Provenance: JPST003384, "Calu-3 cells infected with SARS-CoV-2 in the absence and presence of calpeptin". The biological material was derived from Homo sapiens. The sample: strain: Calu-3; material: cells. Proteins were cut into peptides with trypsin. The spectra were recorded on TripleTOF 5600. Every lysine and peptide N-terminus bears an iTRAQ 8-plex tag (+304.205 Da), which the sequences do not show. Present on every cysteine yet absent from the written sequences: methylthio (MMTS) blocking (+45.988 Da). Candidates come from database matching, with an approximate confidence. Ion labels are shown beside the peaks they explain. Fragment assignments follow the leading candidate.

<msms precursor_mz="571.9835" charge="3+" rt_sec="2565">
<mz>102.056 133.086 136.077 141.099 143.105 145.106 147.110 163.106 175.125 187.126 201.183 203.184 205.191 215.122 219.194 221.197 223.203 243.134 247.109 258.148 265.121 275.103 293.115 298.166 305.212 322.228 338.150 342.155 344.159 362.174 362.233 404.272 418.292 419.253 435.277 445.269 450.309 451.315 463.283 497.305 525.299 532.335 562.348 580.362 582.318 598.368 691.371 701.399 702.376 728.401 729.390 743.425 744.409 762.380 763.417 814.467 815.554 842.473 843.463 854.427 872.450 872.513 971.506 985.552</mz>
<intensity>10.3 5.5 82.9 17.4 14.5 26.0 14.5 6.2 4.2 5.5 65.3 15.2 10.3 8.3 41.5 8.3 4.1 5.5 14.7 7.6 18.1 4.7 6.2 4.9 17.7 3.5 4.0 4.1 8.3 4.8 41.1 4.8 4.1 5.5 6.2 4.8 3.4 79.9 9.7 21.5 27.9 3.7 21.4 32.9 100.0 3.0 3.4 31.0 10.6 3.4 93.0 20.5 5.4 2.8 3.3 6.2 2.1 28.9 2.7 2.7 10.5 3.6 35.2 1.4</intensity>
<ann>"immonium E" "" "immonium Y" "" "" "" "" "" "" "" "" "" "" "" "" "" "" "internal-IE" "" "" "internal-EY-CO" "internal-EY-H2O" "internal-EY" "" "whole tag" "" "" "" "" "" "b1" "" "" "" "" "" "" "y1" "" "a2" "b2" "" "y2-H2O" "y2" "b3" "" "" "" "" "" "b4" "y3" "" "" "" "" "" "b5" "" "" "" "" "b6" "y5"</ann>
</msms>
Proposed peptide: GYGFIEYEK (very high)
Modifications: only the fixed ones
Formula: C67[13C]14H120N16[15N]2O22
Theoretical neutral mass: 1712.9235 Da
Bonds covered: 8 of 8
From protein: Poly(U)-binding-splicing factor PUF60 (PUF60, Q9UHX1)
Location: 268-276
Residues the ladder does not order: none